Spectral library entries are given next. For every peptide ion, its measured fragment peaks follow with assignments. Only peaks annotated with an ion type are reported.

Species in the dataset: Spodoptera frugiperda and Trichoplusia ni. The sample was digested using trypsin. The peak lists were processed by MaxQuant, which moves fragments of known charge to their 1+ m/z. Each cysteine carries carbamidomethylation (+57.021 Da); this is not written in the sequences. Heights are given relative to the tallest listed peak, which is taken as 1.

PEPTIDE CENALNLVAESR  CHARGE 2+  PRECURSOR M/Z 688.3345
* 133.0432 ... 0.659 a1
* 158.0926 ... 0.140 y1-NH3
* 171.1128 ... 0.067 int. VA
* 175.1192 ... 0.430 y1
* 186.0875 ... 0.142 int. NA
* 228.1344 ... 0.117 int. LN
* 245.1249 ... 0.079 y2-NH3
* 262.0859 ... 0.590 a2
* 262.1513 ... 0.678 y2
* 290.0804 ... 0.573 b2
* 299.1720 ... 0.081 int. NAL
* 386.1122 ... 0.083 b3-H2O
* 387.0963 ... 0.114 b3-NH3
* 391.1952 ... 0.116 y3
* 404.1237 ... 0.607 b3
* 458.1337 ... 0.103 b4-NH3
* 462.2317 ... 0.493 y4
* 475.1608 ... 0.327 b4
* 544.2779 ... 0.128 y5-NH3
* 561.3007 ... 0.473 y5
* 674.3846 ... 0.372 y6
* 771.4055 ... 0.101 y7-NH3
* 788.4263 ... 1.000 y7
* 901.5114 ... 0.751 y8
* 972.5471 ... 0.407 y9
* 1069.5662 ... 0.135 y10-NH3
* 1086.5920 ... 0.732 y10
Estimated probability: 0.99

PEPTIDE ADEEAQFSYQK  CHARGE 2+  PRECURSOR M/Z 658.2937
* 120.0809 ... 0.106 immonium F
* 129.1024 ... 0.400 y1-H2O
* 130.0864 ... 0.295 y1-NH3
* 136.0757 ... 0.357 immonium Y
* 147.1127 ... 0.483 y1
* 159.0764 ... 0.491 a2
* 183.0763 ... 0.081 int. EA-H2O
* 187.0713 ... 1.000 b2
* 200.1030 ... 0.265 int. AQ
* 201.0869 ... 0.090 int. EA
* 217.0816 ... 0.177 int. DE-CO
* 231.0957 ... 0.103 int. EE-CO
* 241.0817 ... 0.252 int. EE-H2O
* 245.0767 ... 0.385 int. DE
* 257.1608 ... 0.228 y2-H2O
* 258.1447 ... 0.526 y2-NH3
* 259.0917 ... 0.268 int. EE
* 275.1711 ... 0.272 y2
* 292.1288 ... 0.213 int. YQ
* 311.1351 ... 0.141 int. EAQ-H2O
* 316.1138 ... 0.304 b3
* 329.1450 ... 0.107 int. EAQ
* 356.1071 ... 0.070 int. DEE-H2O
* 374.1193 ... 0.186 int. DEE
* 427.1451 ... 0.080 b4-H2O
* 438.2369 ... 0.322 y3
* 445.1560 ... 0.139 b4
* 525.2666 ... 0.486 y4
* 672.3351 ... 0.497 y5
* 782.3854 ... 0.066 y6-H2O
* 783.3663 ... 0.243 y6-NH3
* 800.3937 ... 0.176 y6
* 854.4014 ... 0.065 y7-NH3
* 871.4292 ... 0.450 y7
* 1000.4726 ... 0.180 y8
* 1129.5092 ... 0.064 y9
Estimated probability: 0.99

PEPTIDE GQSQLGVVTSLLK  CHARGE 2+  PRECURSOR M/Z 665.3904
* 129.1025 ... 0.252 y1-H2O
* 130.0865 ... 0.142 y1-NH3
* 147.1129 ... 0.271 y1
* 158.0925 ... 0.093 a2
* 169.0610 ... 0.641 b2-NH3
* 186.0875 ... 1.000 b2
* 198.0875 ... 0.116 int. QS-H2O
* 201.1235 ... 0.188 int. VT
* 216.0979 ... 0.555 int. QS
* 255.1090 ... 0.170 b3-H2O
* 256.0923 ... 0.164 b3-NH3
* 260.1971 ... 0.250 y2
* 273.1193 ... 0.209 b3
* 284.1608 ... 0.130 int. TSL-H2O
* 302.1716 ... 0.086 int. TSL
* 329.1826 ... 0.080 int. SQL
* 357.2132 ... 0.080 int. GVVT
* 373.2821 ... 0.121 y3
* 384.1502 ... 0.063 b4-NH3
* 386.2043 ... 0.080 int. SQLG
* 415.2560 ... 0.062 int. TSLL
* 460.3135 ... 0.234 y4
* 561.3611 ... 0.366 y5
* 660.4302 ... 0.418 y6
* 759.5037 ... 0.110 y7
* 816.5203 ... 0.908 y8
* 929.6030 ... 0.447 y9
* 1040.6403 ... 0.100 y10-NH3
* 1057.6649 ... 0.060 y10
* 1144.6974 ... 0.239 y11
Estimated probability: 0.99

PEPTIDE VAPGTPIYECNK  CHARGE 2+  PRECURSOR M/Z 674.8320
* 129.1024 ... 0.401 y1-H2O
* 130.0865 ... 0.133 y1-NH3
* 133.0431 ... 0.064 immonium C(cam)
* 136.0758 ... 0.199 immonium Y
* 143.1180 ... 0.240 a2
* 147.1128 ... 0.255 y1
* 171.1129 ... 0.204 b2
* 226.1183 ... 0.104 int. APG
* 238.1184 ... 0.117 int. PGT-H2O
* 244.1298 ... 0.068 y2-NH3
* 256.1294 ... 0.533 int. PGT
* 261.1564 ... 0.130 y2
* 421.1857 ... 0.216 y3
* 550.2292 ... 0.132 y4
* 713.2913 ... 0.438 y5
* 826.3760 ... 0.157 y6
* 923.4281 ... 1.000 y7
* 1006.4682 ... 0.236 y8-H2O
* 1081.4996 ... 0.149 y9
* 1178.5579 ... 0.068 y10
Estimated probability: 0.99

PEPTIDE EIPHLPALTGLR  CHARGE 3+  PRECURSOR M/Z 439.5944
* 110.0713 ... 0.170 immonium H
* 141.1020 ... 0.042 int. PA-CO
* 158.0921 ... 0.096 y1-NH3
* 159.0762 ... 0.033 int. TG
* 169.0968 ... 0.046 int. PA
* 175.1187 ... 0.385 y1
* 183.1489 ... 0.129 int. IP-CO
* 207.1238 ... 0.150 int. PH-CO
* 211.1435 ... 0.039 int. IP
* 215.1386 ... 0.590 a2
* 223.1549 ... 0.094 int. HL-CO
* 223.6394 ... 0.044 y4^2+
* 225.1228 ... 0.045 b2-H2O
* 235.1185 ... 1.000 int. PH
* 243.1335 ... 0.046 b2
* 251.1490 ... 0.125 int. HL
* 271.1760 ... 0.068 y2-NH3
* 288.2026 ... 0.206 y2
* 328.1961 ... 0.050 y3-NH3
* 345.2235 ... 0.449 y3
* 348.2021 ... 0.195 int. IPH
* 364.2222 ... 0.042 y7^2+
* 429.2448 ... 0.071 y4-NH3
* 446.2715 ... 0.790 y4
* 459.2339 ... 0.367 b4-H2O
* 477.2449 ... 0.053 b4
* 516.2919 ... 0.106 int. PHLPA
* 541.3431 ... 0.074 y5-H2O
* 559.3554 ... 0.207 y5
* 572.3181 ... 0.543 b5-H2O
* 590.3300 ... 0.052 b5
* 612.3821 ... 0.035 y6-H2O
* 630.3912 ... 0.115 y6
* 669.3713 ... 0.066 b6-H2O
* 709.4334 ... 0.196 y7-H2O
* 727.4443 ... 0.633 y7
* 740.4073 ... 0.275 b7-H2O
* 758.4173 ... 0.038 b7
* 822.5156 ... 0.036 y8-H2O
* 840.5286 ... 0.185 y8
* 959.5743 ... 0.044 y9-H2O
* 1056.6266 ... 0.051 y10-H2O
Estimated probability: 0.99